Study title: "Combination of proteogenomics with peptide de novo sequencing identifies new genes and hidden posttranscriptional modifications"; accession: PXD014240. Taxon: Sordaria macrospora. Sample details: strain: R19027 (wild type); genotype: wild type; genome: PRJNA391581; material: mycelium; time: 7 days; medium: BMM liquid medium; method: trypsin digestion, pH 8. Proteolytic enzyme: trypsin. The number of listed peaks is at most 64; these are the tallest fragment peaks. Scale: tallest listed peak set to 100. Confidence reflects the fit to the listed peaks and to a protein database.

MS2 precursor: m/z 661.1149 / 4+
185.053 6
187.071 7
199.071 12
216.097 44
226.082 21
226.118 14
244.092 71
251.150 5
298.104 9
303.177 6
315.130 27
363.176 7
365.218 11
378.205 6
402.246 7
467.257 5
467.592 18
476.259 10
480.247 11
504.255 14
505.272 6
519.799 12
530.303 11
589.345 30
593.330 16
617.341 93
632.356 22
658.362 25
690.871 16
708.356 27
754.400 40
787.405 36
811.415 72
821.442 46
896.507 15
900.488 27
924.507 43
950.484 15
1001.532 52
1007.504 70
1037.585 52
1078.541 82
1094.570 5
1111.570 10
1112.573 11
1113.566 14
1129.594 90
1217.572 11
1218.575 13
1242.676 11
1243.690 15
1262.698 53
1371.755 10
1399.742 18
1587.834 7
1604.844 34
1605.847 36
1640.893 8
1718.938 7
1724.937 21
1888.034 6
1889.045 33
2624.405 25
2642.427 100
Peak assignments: 303.177 y2 +QR, 402.246 y3 +V, 530.303 y4 +Q, 658.362 y5 +Q, 787.405 y6 +E, 900.488 y7 +L, 1001.532 y8 +T, 1129.594 y9 +Q, 1242.676 y10 +I, 1604.844 y13 +PQH, 1888.034 y16 +GLL, 504.255 b4, 617.341 b5 +L, 754.400 b6 +H, 811.415 b7 +G, 924.507 b8 +L, 1037.585 b9 +L, 1262.698 b11 +PQ, 1399.742 b12 +H, 467.257 b12^3+, 1640.893 b14 +IQ, 1112.573 y9-17, 476.259 a4, 589.345 a5, 896.507 a8, 1371.755 a12, 226.118 internal PQ, 251.150 internal LH, 363.176 internal PQH, 1243.690 y10 isotope, 1605.847 y13 isotope
Call: REFALHGLLPQHIQTLEQQVQR, near certain, 99%
Elemental formula: C117H189N37O33; Calculated monoisotopic mass: 2640.4249 Da; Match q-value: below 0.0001; Source protein: Malic enzyme (SMACR_00563, A0A8S9A138); Position in protein: 56-77; Neutral mass: 2640.430 Da
Probably mixed in: NEAGEIDLDAFK, charge 2, m/z 661.32; its peaks: 244.092 b2, 315.130 b3, 365.218 y3, 480.247 y4, 593.330 y5, 708.356 y6, 821.442 y7, 950.484 y8, 1007.504 y9, 1078.541 y10